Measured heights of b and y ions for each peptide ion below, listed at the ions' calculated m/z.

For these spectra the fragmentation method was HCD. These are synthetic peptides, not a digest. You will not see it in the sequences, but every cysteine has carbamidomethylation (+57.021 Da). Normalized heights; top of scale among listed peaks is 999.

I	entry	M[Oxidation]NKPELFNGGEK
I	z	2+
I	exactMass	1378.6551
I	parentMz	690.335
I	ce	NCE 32
[147.113,80] y1; [262.086,180] b2; [276.155,20] y2; [333.177,20] y3; [390.198,100] y4
[495.748,50] y9 2+; [504.241,130] y5; [559.796,90] y10 2+; [616.276,10] b5; [651.310,110] y6
[729.360,10] b6; [764.394,110] y7; [876.428,20] b7; [893.436,70] y8; [990.489,999] y9
[1104.514,20] b10; [1118.584,60] y10; [1232.627,20] y11; [1233.557,20] b11

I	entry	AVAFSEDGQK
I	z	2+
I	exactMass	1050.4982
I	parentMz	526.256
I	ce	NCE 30
[147.113,40] y1; [171.113,589] b2; [242.150,210] b3; [275.171,10] y2; [332.193,140] y3
[405.685,30] y7 2+; [447.220,80] y4; [576.262,80] y5; [663.294,500] y6; [810.363,450] y7
[881.400,999] y8

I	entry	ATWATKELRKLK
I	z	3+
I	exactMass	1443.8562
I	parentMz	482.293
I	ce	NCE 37
[147.113,270] y1; [173.092,310] b2; [260.197,110] y2; [329.242,100] y5 2+; [359.171,90] b3
[388.292,50] y3; [393.763,40] y6 2+; [457.811,290] y7 2+; [508.335,490] y8 2+; [543.853,999] y9 2+
[636.893,450] y10 2+; [657.477,370] y5; [687.417,70] y11 2+; [786.520,679] y6; [914.615,300] y7
[1015.662,310] y8; [1086.699,200] y9